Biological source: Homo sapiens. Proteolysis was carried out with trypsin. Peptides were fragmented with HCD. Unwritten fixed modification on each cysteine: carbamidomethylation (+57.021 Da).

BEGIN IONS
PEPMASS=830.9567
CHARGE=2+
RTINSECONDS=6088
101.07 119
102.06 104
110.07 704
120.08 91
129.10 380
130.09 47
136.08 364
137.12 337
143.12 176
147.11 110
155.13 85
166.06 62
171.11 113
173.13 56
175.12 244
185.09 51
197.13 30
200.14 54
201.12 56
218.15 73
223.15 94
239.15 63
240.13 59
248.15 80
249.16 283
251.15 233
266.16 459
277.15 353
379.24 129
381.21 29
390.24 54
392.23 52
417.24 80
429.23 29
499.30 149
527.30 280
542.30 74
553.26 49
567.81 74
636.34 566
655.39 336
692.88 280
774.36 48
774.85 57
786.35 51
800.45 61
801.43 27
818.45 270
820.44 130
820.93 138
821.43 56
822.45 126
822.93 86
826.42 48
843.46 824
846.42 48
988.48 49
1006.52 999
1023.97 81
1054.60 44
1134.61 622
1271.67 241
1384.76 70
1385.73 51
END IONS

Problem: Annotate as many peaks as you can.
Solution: {"102.06": "imm. E", "110.07": "imm. H", "136.08": "imm. Y", "173.13": "int SL-CO", "175.12": "y1", "185.09": "int PS", "201.12": "int SL", "223.15": "int IH-CO", "249.16": "a2", "251.15": "int IH", "266.16": "int HK", "277.15": "b2", "379.24": "int IHK", "390.24": "b3", "417.24": "y3", "429.23": "int HKY", "499.30": "a4", "527.30": "b4", "567.81": "y9^2", "636.34": "y10^2", "655.39": "b5", "692.88": "y11^2", "800.45": "b6-H2O", "801.43": "b6-NH3", "818.45": "b6", "843.46": "y7", "1006.52": "y8", "1134.61": "y9", "1271.67": "y10", "1384.76": "y11"}

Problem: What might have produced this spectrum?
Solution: YIIHKYPSLELER (very high, 99%)